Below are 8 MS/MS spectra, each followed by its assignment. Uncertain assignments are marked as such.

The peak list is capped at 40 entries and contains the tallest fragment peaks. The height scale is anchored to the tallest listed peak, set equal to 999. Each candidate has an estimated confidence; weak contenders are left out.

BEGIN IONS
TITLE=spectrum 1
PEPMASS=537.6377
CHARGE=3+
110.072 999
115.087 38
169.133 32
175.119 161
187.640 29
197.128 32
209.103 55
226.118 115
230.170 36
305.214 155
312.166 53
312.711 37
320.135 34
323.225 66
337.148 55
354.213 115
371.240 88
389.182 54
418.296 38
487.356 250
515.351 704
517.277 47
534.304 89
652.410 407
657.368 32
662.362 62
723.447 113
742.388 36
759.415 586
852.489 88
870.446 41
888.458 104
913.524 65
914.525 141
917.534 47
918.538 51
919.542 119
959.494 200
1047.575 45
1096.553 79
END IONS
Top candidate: (tmtpro)-PIHAEPQYPVR (confidence 0.99)
Error: +0.7 ppm
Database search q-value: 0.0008
Fragment matches: 110.072 imm H; 169.133 internal-PV-CO; 175.119 y1; 197.128 internal-PV; 209.103 internal-HA; 226.118 internal-PQ; 305.214 intact tag; 354.213 y3-NH3; 371.240 y3; 389.182 internal-PQY; 487.356 a2; 515.351 b2; 517.277 y4-NH3; 534.304 y4; 652.410 b3; 662.362 y5; 723.447 b4; 742.388 y6-NH3; 759.415 y6; 852.489 b5; 870.446 y7-H2O; 888.458 y7; 959.494 y8; 1096.553 y9

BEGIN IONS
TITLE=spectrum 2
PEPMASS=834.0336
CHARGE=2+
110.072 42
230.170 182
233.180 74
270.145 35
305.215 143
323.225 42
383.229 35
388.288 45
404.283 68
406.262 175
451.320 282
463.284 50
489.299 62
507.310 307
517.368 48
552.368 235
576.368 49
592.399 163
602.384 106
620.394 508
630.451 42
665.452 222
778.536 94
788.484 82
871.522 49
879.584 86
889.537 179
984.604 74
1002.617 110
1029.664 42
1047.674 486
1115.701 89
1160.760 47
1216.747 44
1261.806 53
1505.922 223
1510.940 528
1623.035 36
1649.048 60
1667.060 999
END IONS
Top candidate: (tmtpro)-TTLPATILTK(tmtpro) (confidence 0.99)
Error: +0.0 ppm
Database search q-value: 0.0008
Fragment matches: 270.145 internal-PAT; 305.215 intact tag; 383.229 internal-TLPA; 406.262 b1; 451.320 y1; 489.299 b2-H2O; 507.310 b2; 552.368 y2; 592.399 a3; 602.384 b3-H2O; 620.394 b3; 665.452 y3; 778.536 y4; 788.484 b5; 871.522 b6-H2O; 879.584 y5; 889.537 b6; 984.604 b7-H2O; 1002.617 b7; 1029.664 y7-H2O; 1047.674 y7; 1115.701 b8; 1160.760 y8; 1216.747 b9; 1261.806 y9; 1667.060 prec

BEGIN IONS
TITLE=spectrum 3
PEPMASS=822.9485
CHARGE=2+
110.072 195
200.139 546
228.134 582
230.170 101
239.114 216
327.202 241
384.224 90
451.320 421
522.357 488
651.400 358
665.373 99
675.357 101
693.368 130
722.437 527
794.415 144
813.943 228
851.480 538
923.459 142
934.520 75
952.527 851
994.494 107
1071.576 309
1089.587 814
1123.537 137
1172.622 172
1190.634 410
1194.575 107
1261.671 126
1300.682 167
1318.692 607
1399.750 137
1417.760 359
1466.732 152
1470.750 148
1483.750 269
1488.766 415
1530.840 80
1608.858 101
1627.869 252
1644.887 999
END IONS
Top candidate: NLVGATHTEAEAK(tmtpro) (confidence 0.99)
Error: +1.3 ppm
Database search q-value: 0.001
Fragment matches: 110.072 imm H; 200.139 a2; 228.134 b2; 239.114 internal-TH; 327.202 b3; 384.224 b4; 451.320 y1; 522.357 y2; 651.400 y3; 665.373 a7; 675.357 b7-H2O; 693.368 b7; 722.437 y4; 794.415 b8; 813.943 prec-H2O(2+); 851.480 y5; 923.459 b9; 934.520 y6-H2O; 952.527 y6; 994.494 b10; 1071.576 y7-H2O; 1089.587 y7; 1123.537 b11; 1172.622 y8-H2O; 1190.634 y8; 1194.575 b12; 1261.671 y9; 1300.682 y10-H2O; 1318.692 y10; 1399.750 y11-H2O; 1417.760 y11; 1530.840 y12; 1644.887 prec

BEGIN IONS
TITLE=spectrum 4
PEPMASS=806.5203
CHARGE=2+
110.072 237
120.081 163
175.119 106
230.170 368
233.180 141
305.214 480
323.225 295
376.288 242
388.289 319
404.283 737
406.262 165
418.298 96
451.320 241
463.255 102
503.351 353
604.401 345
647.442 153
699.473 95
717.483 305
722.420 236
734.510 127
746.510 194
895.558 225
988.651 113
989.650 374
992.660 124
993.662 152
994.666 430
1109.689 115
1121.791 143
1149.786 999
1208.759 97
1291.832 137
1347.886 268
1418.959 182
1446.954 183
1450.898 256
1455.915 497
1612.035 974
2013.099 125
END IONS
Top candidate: (tmtpro)-VVTLK(tmtpro)PTVF (confidence 0.99)
Error: +0.2 ppm
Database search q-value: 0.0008
Fragment matches: 120.081 imm F; 305.214 intact tag; 376.288 a1; 404.283 b1; 463.255 y4; 503.351 b2; 604.401 b3; 647.442 internal-TLK(tmtpro); 699.473 b4-H2O; 717.483 b4; 746.510 internal-VTLK(tmtpro); 895.558 y5; 1109.689 y7; 1121.791 a5; 1149.786 b5; 1208.759 y8; 1347.886 b7; 1418.959 a8; 1446.954 b8; 1612.035 prec

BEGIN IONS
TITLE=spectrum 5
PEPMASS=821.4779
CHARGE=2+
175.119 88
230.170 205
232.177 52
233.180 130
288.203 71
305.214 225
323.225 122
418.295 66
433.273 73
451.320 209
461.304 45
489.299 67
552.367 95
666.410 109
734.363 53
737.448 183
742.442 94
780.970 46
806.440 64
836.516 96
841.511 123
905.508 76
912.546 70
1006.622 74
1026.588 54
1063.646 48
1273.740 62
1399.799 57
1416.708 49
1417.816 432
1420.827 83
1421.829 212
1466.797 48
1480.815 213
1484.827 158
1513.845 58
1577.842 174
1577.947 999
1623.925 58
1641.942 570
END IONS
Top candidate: (tmtpro)-PSM(ox)GLVANTK(tmtpro) (confidence 0.98)
Error: -0.3 ppm
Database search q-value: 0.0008
Fragment matches: 305.214 intact tag; 451.320 y1; 461.304 a2; 489.299 b2; 552.367 y2; 666.410 y3; 737.448 y4; 742.442 b5-CH4SO; 806.440 b5; 836.516 y5; 841.511 b6-CH4SO; 905.508 b6; 912.546 b7-CH4SO; 1006.622 y7; 1026.588 b8-CH4SO; 1641.942 prec

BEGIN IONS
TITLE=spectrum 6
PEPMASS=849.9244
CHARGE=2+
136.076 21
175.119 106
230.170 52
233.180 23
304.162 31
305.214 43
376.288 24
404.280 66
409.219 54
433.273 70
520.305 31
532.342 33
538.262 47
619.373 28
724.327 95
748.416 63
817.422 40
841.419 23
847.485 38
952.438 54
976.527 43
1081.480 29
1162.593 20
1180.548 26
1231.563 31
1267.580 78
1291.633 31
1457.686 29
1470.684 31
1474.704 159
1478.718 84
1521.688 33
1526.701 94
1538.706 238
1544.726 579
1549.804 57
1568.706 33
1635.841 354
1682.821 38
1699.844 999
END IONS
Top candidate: (tmtpro)-VQLGSEAEM(ox)EER at M+1 (confidence 0.35); alternatively other (confidence 0.65)
Fragment matches: 175.119 y1; 304.162 y2; 305.214 intact tag; 376.288 a1; 404.280 b1; 532.342 b2; 817.422 prec-CH4SO(2+)

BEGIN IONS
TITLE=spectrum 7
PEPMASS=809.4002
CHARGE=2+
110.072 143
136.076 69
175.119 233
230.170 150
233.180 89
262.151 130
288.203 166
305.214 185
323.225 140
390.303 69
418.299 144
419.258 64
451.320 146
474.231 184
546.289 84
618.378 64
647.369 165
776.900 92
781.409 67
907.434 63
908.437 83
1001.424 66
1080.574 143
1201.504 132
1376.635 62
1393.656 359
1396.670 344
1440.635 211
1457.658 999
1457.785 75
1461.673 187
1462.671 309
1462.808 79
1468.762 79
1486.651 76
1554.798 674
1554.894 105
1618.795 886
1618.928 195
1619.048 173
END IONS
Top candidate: (tmtpro)-NLDFGIDM(ox)ESR at M+1 (confidence 0.55); alternatively other (confidence 0.45)
Fragment matches: 175.119 y1; 262.151 y2; 305.214 intact tag; 419.258 b1; 474.231 y4-CH4SO; 647.369 b3; 776.900 prec-CH4SO(2+)

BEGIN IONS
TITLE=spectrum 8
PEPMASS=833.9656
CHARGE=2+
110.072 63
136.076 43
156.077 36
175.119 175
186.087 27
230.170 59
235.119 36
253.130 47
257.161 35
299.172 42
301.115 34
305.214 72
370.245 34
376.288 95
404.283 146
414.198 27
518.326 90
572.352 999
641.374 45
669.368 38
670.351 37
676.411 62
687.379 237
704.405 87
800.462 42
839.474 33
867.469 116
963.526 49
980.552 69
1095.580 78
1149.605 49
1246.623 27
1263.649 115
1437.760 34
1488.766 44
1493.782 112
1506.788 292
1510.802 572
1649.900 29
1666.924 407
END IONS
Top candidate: (tmtpro)-VNWYLN(deam)GQLVR (confidence 0.99)
Error: +0.2 ppm
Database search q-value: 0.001
Fragment matches: 136.076 imm Y; 175.119 y1; 186.087 internal-GQ; 257.161 y2-NH3; 299.172 internal-GQL; 301.115 internal-N(deam)GQ; 305.214 intact tag; 370.245 y3-NH3; 376.288 a1; 404.283 b1; 414.198 internal-LN(deam)GQ; 518.326 b2; 572.352 y5; 670.351 y6-NH3; 676.411 a3; 687.379 y6; 704.405 b3; 800.462 y7; 839.474 a4; 867.469 b4; 963.526 y8; 980.552 b5; 1095.580 b6; 1149.605 y9; 1246.623 y10-NH3; 1263.649 y10; 1666.924 prec

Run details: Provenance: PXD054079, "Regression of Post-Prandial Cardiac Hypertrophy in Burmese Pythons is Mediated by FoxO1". Origin (species): Python bivittatus. Enzyme: trypsin. The instrument in this experiment was Q Exactive HF-X. Charge deconvolution was applied to those fragments whose charge was readable.